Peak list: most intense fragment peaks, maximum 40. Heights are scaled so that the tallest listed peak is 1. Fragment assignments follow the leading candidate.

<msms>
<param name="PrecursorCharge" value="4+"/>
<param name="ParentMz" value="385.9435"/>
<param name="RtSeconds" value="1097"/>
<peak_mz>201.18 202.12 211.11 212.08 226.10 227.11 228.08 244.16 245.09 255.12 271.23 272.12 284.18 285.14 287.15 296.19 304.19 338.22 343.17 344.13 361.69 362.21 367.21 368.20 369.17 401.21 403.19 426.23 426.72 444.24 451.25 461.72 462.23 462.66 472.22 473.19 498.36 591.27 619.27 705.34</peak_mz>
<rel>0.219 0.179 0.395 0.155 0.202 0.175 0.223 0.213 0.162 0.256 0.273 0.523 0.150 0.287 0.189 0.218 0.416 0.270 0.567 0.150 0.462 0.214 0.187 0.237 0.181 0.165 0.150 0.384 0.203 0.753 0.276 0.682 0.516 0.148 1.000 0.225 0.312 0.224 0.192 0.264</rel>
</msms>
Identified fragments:
  338.22 y2
  451.25 y3
  226.10 y3^2
  304.19 y4^2
  361.69 y5^2
  426.23 y6^2
  461.72 y7^2
  228.08 b2
  343.17 b3
  472.22 b4
  619.27 b5
  705.34 y5-NH3
  211.11 b2-NH3
  473.19 b4+i
Potential peptides:
1) ARDEFAEDRIYR, near certain
Modifications: none | Chemical formula: C66H101N21O22 | Precursor mass error: +1.2 ppm | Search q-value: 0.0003 | Source protein: Acetyl-CoA carboxylase 2 (ACACB, O00763) | Location: 1479-1490 | Order not fixed by the main ion series: A1-R2, Y11-R12

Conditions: Biological source: Homo sapiens. Experimental condition: strain: HEK293A; material: cells; genotype: co-transfected NTD-RRP1B and CTD-PP1g split TurboID; treatment: biotin labeling; time: 4 h biotin labeling; extract: streptavidin affinity purification, on-bead digestion. The proteins underwent trypsin digestion. Run on LTQ Orbitrap, fragmented with HCD. The fragment scans are low resolution (about ±0.5 m/z).